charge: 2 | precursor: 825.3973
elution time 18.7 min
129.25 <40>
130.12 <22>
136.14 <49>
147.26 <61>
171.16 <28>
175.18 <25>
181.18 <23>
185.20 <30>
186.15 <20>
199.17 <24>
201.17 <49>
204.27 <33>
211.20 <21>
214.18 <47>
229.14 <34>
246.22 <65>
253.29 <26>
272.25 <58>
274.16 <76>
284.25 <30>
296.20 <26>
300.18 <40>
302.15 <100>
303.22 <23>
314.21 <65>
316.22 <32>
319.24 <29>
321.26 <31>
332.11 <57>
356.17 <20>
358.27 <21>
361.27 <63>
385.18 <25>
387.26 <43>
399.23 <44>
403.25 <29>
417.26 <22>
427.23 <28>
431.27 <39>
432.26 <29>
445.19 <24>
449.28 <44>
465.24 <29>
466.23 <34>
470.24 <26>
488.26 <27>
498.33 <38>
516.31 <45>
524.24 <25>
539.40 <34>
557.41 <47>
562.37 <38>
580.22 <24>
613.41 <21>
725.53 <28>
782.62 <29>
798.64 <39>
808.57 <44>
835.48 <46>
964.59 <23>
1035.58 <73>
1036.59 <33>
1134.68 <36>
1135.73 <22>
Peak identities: y1 +K 147.26, y3 +SS 321.26, y4 +Q 449.28, y5 +I 562.37, y8 +SGE 835.48, y9 +E 964.59, y10 +A 1035.58, y11 +V 1134.68, b3 +ESD 332.11, b4 +L 445.19, b5 +A 516.31, y1-H2O 129.25, b2-H2O 199.17, b3-H2O 314.21, b4-H2O 427.23, b5-H2O 498.33, a4 417.26, a5 488.26, y10 isotope 1036.59, y11 isotope 1135.73
Assignment: ESDLAVAESGEIQSSK (prob. 0.99)
Mods: none; Theoretical neutral mass: 1648.7792 Da; Precursor error: +0.5 ppm; Explained intensity: 33%; Cleavages seen: 10 of 15; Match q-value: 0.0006; From protein: Titin (LOC724192, A0A7M7FXL2); Taxon: Apis mellifera; Specificity: one end was not made by the enzyme; Order not shown by the fragments: E1-D3, S9-E11

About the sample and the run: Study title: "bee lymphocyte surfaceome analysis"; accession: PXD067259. Species: Apis mellifera. Protease for the digest: trypsin. The mass spectrometer used was Orbitrap Exploris 240, with HCD as the fragmentation method. Fragment m/z values are accurate only to about 0.5.